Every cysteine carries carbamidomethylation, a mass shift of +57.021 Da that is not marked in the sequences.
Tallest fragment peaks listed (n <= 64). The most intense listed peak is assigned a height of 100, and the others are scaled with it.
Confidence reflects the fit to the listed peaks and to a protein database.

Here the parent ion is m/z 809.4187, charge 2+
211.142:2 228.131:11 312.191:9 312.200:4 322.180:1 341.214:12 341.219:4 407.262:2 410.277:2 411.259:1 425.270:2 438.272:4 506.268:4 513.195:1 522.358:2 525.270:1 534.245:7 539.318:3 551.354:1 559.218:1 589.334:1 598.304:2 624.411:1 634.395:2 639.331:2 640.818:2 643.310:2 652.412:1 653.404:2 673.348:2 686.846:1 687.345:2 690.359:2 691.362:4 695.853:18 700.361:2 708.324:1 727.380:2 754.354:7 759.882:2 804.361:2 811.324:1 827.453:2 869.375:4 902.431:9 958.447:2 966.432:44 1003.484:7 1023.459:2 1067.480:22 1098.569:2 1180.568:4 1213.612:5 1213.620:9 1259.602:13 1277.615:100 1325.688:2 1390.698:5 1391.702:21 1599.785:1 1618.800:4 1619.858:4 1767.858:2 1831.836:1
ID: VQLPITPDM[Oxidation]TPSFR - 0.99
Molecular formula: C72H116N18O22S
Error: -0.2 ppm
Matched intensity: 73%
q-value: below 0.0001
Peak assignments: 211.142 (internal-LP); 228.131 (b2); 312.191 (internal-PIT); 341.219 (b3); 410.277 (a4); 438.272 (b4); 506.268 (y4); 534.245 (y9++); 551.354 (b5); 634.395 (b6-H2O); 686.846 (y12-H2O++); 687.345 (y12-NH3++); 690.359 (y6-CH4SO); 695.853 (y12++); 754.354 (y6); 759.882 (y13++); 869.375 (y7); 902.431 (y8-CH4SO); 966.432 (y8); 1003.484 (y9-CH4SO); 1067.480 (y9); 1180.568 (y10); 1213.620 (y11-CH4SO); 1259.602 (y11-H2O); 1277.615 (y11); 1390.698 (y12)

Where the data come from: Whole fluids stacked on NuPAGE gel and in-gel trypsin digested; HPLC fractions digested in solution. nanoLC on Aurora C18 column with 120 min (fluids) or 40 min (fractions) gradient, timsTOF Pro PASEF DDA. The digestion used trypsin. Acquisition instrument: timsTOF Pro.